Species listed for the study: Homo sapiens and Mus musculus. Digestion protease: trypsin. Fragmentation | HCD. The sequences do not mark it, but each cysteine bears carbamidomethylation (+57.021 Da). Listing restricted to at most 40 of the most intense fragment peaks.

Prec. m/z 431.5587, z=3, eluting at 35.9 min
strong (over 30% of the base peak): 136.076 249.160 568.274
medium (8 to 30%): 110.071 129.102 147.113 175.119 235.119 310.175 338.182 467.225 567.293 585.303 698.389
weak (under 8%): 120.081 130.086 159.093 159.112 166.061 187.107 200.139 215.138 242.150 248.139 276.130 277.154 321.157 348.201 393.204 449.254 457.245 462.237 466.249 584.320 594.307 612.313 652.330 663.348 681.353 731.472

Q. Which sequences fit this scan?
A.
- PHLTYLTEYR, 99%

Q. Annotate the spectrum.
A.
mz,ion
175.119,y1+
338.182,y2+
467.225,y3+
568.274,y4+
681.353,y5+
235.119,b2+
348.201,b3+
449.254,b4+
612.313,b5+
321.157,y2-NH3+
663.348,y5-H2O+
594.307,b5-H2O+
584.320,a5+
215.138,internal LT
249.160,internal YL-CO
277.154,internal YL
110.071,Imm-H
136.076,Imm-Y

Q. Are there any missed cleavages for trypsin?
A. No site was missed.

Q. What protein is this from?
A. Coronin-2A (Coro2a, Q8C0P5, Mus musculus), residues 305 to 314.

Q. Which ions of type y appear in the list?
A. y1, y2, y3, y4 and y5.

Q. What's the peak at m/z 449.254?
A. The m/z 449.254 peak is b4+, meaning the first 4 residues (PHLT), charge 1+.